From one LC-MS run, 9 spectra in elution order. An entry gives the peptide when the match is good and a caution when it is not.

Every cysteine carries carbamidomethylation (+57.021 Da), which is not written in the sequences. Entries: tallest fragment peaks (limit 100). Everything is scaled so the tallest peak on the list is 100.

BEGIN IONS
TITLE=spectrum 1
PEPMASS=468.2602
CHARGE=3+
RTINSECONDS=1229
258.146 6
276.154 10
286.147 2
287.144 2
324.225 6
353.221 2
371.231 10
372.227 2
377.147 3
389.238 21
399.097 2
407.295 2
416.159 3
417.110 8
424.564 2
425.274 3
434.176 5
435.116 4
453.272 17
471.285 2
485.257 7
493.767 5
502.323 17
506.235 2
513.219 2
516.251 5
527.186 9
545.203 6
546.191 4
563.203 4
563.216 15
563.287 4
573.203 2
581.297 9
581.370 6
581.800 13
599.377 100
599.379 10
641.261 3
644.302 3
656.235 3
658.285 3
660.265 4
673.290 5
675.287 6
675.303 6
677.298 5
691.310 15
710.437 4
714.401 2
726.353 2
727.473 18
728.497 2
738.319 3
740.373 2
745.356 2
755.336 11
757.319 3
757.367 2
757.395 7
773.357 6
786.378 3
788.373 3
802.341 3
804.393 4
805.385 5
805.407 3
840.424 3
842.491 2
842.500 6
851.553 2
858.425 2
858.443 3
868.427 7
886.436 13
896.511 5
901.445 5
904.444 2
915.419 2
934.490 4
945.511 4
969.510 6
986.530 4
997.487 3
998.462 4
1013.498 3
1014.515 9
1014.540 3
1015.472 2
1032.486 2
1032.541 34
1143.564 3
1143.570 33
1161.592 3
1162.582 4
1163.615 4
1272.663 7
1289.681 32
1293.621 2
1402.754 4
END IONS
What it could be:
  KIEETYHIELK	likely, 80%
Fragment ions:
* 1032.541 = y8
* 1143.570 = b9
* 389.238 = y3
* 502.323 = y4
* 581.800 = y9 2+ isotope
* 371.231 = b3
* 581.297 = y9 2+
* 1014.515 = b8
* 901.445 = b7
* 986.530 = a8
* 563.287 = b9-H2O 2+
* 1161.592 = y9
* 997.487 = b8-NH3
* 353.221 = b3-H2O

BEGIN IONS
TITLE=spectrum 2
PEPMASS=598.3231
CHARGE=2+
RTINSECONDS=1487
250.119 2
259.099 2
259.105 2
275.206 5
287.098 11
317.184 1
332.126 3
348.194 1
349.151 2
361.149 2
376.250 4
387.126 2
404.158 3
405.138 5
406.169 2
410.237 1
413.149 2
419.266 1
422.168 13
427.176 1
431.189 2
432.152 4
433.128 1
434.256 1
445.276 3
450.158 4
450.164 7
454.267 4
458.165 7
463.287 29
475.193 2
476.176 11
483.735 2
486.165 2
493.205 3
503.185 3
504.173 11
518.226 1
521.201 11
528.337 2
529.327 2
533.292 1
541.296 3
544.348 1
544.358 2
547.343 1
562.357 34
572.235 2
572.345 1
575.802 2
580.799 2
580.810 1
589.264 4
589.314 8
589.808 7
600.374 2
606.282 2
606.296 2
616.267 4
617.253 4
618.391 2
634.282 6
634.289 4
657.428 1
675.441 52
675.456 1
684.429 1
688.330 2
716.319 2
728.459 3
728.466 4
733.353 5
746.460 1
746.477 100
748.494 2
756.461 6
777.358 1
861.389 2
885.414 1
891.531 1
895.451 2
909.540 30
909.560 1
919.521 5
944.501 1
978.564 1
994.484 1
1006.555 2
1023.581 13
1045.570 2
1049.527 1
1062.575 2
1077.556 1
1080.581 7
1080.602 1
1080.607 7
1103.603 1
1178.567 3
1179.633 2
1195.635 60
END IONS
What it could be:
  N[Deamidated]GNYALVSTKK	probable, 85%
Precursor mass error: +6.0 ppm; From protein: Uncharacterized protein (D1632_12990, A0A3M7L968); Residues: 104-114; Protein's organism: Chryseobacterium nematophagum; Order taken from the database: none
Fragment ions:
* 746.477 = y7
* 1195.635 = p
* 675.441 = y6
* 562.357 = y5
* 909.540 = y8
* 463.287 = y4
* 1023.581 = y9
* 422.168 = a4
* 521.201 = b5
* 287.098 = b3
* 504.173 = b5-NH3
* 589.314 = p-H2O 2+
* 450.164 = b4
* 1080.607 = y10
* 589.808 = p-NH3 2+
* 634.282 = b6
* 733.353 = b7
* 275.206 = y2
* 617.253 = b6-NH3
* 376.250 = y3
* 728.466 = y7-H2O
* 616.267 = b6-H2O
* 432.152 = b4-H2O
* 503.185 = b5-H2O
* 493.205 = a5
* 445.276 = y4-H2O
* 406.169 = int. GNYA
* 259.105 = a3
* 349.151 = int. NYA
* 716.319 = b7-NH3
* 1006.555 = y9-NH3
* 544.348 = y5-H2O
* 891.531 = y8-H2O
* 657.428 = y6-H2O
* 348.194 = int. YAL
* 317.184 = int. STK
* 1049.527 = b10

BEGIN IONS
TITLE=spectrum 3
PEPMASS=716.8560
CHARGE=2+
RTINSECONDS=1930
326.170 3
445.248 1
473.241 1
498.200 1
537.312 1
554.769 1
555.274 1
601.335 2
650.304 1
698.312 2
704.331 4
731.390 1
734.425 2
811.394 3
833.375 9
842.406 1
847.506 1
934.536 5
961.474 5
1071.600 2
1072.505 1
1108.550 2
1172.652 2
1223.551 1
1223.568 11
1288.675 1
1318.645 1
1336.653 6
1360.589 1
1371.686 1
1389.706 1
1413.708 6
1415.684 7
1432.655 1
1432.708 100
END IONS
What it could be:
  GSDTHSLIFNNVK picked at isotope +1	likely, 70%
Fragment ions:
* 934.536 = y8
* 811.394 = b8
* 734.425 = y6
* 698.312 = b7
* 1071.600 = y9
* 1172.652 = y10
* 847.506 = y7
* 498.200 = b5
* 1072.505 = b10

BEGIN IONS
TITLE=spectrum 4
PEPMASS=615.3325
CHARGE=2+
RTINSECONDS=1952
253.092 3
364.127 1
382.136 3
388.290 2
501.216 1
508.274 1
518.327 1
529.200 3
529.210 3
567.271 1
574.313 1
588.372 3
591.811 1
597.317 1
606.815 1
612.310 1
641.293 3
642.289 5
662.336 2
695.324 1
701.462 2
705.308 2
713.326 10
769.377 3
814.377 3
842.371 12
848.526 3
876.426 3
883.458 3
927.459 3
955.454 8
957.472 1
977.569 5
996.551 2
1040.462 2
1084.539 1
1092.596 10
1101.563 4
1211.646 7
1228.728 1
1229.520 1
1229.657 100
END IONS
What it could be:
  HDEFLAELKK	confident, 99%
Precursor mass error: +4.3 ppm; From protein: Trigger factor (D1631_06480, A0A3M7LB21); Residues: 435-444; Protein's organism: Chryseobacterium nematophagum; Order taken from the database: none
Fragment ions:
* 1229.657 = p
* 842.371 = b7
* 1092.596 = y9
* 713.326 = b6
* 955.454 = b8
* 642.289 = b5
* 977.569 = y8
* 848.526 = y7
* 927.459 = a8
* 588.372 = y5
* 382.136 = b3
* 253.092 = b2
* 529.200 = b4
* 814.377 = a7
* 388.290 = y3
* 701.462 = y6
* 364.127 = b3-H2O
* 606.815 = p-NH3 2+

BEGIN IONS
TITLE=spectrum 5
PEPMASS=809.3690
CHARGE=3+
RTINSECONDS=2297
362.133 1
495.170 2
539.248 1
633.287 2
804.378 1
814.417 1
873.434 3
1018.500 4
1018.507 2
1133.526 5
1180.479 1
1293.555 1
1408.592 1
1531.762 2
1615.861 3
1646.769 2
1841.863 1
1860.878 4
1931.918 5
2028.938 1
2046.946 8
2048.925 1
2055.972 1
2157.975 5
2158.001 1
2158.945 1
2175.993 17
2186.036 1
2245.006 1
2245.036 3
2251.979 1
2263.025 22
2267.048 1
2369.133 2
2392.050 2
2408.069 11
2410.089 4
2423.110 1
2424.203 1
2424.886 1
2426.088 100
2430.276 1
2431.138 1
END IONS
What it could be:
  YSEDADVDRELN[Deamidated]GFFKDNYK	confident, 99%
Precursor mass error: +5.8 ppm; From protein: Hemin receptor (D1632_13560, A0A3M7LAW2); Residues: 318-337; Protein's organism: Chryseobacterium nematophagum; Order taken from the database: R9-E10, G13-F14, F15-K16, D17-K20
Fragment ions:
* 2426.088 = p
* 2263.025 = y19
* 2175.993 = y18
* 2046.946 = y17
* 1931.918 = y16
* 1133.526 = y9
* 2157.975 = y18-H2O
* 1018.500 = y8
* 1860.878 = y15
* 873.434 = y14 2+
* 1646.769 = y13
* 1531.762 = y12
* 495.170 = b4
* 1408.592 = b12
* 1293.555 = b11
* 1180.479 = b10
* 2158.945 = y18-NH3
* 2245.006 = y19-H2O
* 539.248 = y4
* 814.417 = y6
* 2028.938 = y17-H2O
* 362.133 = b3-H2O

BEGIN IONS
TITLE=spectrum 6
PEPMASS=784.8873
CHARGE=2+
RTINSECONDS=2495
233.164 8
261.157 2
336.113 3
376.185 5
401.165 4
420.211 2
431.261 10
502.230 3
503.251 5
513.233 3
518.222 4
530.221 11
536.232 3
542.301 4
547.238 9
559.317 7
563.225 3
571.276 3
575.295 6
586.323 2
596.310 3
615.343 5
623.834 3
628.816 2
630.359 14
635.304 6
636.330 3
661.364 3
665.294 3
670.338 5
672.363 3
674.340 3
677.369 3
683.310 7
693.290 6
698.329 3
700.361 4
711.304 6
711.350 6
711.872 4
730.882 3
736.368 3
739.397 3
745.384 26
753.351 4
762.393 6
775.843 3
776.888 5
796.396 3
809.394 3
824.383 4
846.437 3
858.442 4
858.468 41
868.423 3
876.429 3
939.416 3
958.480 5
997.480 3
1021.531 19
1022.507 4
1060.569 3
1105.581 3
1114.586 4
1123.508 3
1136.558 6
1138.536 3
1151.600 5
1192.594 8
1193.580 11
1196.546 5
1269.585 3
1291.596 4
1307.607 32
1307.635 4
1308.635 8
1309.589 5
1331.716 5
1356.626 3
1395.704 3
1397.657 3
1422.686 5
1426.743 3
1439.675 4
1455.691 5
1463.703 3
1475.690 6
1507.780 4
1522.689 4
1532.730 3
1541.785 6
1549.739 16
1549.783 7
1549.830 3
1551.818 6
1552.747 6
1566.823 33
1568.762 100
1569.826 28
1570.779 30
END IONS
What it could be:
  FLDGN[Deamidated]YLDAQGNIK	confident, 99%
Precursor mass error: +5.2 ppm; Order taken from the database: G11-K14
Fragment ions:
* 1568.762 = p
* 858.468 = y8
* 745.384 = y7
* 1021.531 = y9
* 630.359 = y6
* 1193.580 = y11
* 530.221 = b5-H2O
* 431.261 = y4
* 233.164 = a2
* 559.317 = y5
* 711.350 = y13 2+
* 693.290 = b6-H2O
* 711.304 = b6
* 1136.558 = y10
* 376.185 = b3
* 824.383 = b7
* 401.165 = int. LDGN[Deamidated]
* 939.416 = b8
* 261.157 = b2

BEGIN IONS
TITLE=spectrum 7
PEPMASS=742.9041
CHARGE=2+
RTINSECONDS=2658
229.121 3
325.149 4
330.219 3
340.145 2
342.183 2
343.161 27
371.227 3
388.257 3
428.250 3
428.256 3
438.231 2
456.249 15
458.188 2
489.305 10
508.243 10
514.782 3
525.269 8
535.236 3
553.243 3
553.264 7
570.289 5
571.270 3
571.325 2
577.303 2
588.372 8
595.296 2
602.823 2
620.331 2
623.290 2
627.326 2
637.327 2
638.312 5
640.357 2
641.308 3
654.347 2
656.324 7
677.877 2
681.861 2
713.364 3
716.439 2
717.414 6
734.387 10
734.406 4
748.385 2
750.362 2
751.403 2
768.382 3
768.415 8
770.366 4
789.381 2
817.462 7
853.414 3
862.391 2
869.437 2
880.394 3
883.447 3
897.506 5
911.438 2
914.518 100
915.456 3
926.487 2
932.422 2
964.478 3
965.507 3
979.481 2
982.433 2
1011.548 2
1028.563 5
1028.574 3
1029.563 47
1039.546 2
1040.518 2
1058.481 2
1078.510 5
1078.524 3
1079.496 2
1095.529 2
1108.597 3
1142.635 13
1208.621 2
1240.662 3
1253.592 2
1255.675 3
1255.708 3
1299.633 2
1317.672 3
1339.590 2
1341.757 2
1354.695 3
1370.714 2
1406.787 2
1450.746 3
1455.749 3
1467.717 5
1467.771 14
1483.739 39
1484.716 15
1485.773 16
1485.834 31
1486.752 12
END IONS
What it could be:
  DLNLN[Deamidated]PTQVTQIK	likely, 70%
  DLNLNPTQ[Deamidated]VTQIK	unlikely, 25%
The doubt is over which residue is modified.
Fragment ions for the first candidate:
* 914.518 = y8
* 1029.563 = y9
* 343.161 = b3
* 456.249 = b4
* 1142.635 = y10
* 489.305 = y4
* 734.387 = p-NH3 2+
* 588.372 = y5
* 553.264 = b5-H2O
* 817.462 = y7
* 897.506 = y8-NH3
* 325.149 = b3-H2O
* 371.227 = y3-NH3
* 428.250 = a4
* 880.394 = b8-NH3
* 571.270 = b5
* 388.257 = y3
* 229.121 = b2
* 620.331 = y11-NH3 2+
* 438.231 = b4-H2O
* 979.481 = b9-NH3
* 1011.548 = y9-H2O
* 716.439 = y6

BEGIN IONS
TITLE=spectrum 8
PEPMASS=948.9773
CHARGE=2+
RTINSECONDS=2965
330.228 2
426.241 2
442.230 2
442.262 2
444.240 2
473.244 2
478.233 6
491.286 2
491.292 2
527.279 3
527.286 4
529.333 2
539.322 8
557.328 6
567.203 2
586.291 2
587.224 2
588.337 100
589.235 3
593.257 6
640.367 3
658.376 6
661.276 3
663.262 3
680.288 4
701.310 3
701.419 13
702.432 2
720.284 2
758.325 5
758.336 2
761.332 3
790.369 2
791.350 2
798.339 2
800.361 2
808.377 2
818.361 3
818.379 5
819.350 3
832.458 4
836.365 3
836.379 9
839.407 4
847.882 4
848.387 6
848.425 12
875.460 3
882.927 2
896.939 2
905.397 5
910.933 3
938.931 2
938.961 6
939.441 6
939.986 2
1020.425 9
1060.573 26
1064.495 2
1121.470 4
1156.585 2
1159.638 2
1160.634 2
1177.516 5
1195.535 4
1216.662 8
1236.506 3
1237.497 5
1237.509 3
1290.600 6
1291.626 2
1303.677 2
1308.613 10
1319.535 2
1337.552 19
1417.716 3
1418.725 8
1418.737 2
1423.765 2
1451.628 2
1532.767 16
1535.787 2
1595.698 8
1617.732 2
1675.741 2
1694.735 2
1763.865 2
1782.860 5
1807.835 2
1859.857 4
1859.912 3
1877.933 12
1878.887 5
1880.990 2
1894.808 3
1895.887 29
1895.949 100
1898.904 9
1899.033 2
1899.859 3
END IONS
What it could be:
  ISYNN[Deamidated]SGVLDMIPGSTVK picked at isotope +1	probable, 85%
From protein: LVIVD repeat-containing protein (D1632_05215, A0A3M7LEA9); Residues: 48-65; Protein's organism: Chryseobacterium nematophagum; Order taken from the database: L9-D10, G14-K18
Fragment ions:
* 1895.949 = p
* 588.337 = y6
* 1060.573 = y10
* 1532.767 = y15
* 701.419 = y7
* 848.425 = y16 2+
* 1308.613 = b12
* 836.379 = b8
* 1418.725 = y14
* 1216.662 = y12
* 593.257 = b5
* 1290.600 = b12-H2O
* 478.233 = b4
* 1782.860 = y17
* 1177.516 = b11-H2O
* 1195.535 = b11
* 832.458 = y8
* 680.288 = b6
* 839.407 = y16-H2O 2+
* 818.361 = b8-H2O
* 663.262 = b6-NH3
* 819.350 = b8-NH3
* 491.286 = y5
* 473.244 = int. LDMI
* 882.927 = y17-H2O 2+
* 720.284 = b7-NH3
* 1303.677 = y13
* 1064.495 = b10
* 442.230 = int. PGSTV
* 1160.634 = y11 isotope
* 1159.638 = y11

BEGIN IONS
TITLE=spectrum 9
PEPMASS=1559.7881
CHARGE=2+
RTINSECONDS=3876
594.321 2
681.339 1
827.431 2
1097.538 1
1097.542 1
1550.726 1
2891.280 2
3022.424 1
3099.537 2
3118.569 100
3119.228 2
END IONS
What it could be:
  AGFYGGVFANIPVASSFSVQPEVLYN[Deamidated]GAGAK	unlikely, 30%
  AGFYGGVFANIPVASSFSVQPEVLYNGAGAK picked at isotope +1	unlikely, 5%
  AGFYGGVFANIPVASSFSVQ[Deamidated]PEVLYNGAGAK	unlikely, 5%
Fragment ions for the first candidate:
* 3118.569 = p
* 1097.542 = b11

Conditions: The sample derives from Chryseobacterium nematophagum. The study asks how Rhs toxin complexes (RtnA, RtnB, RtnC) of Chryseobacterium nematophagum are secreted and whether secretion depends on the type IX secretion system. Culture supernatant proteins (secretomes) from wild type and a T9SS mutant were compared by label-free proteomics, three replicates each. The sample: material: culture supernatant (secreted proteins); time: overnight culture; extract: TCA precipitation. The protease used was trypsin. The instrument in this experiment was timsTOF HT.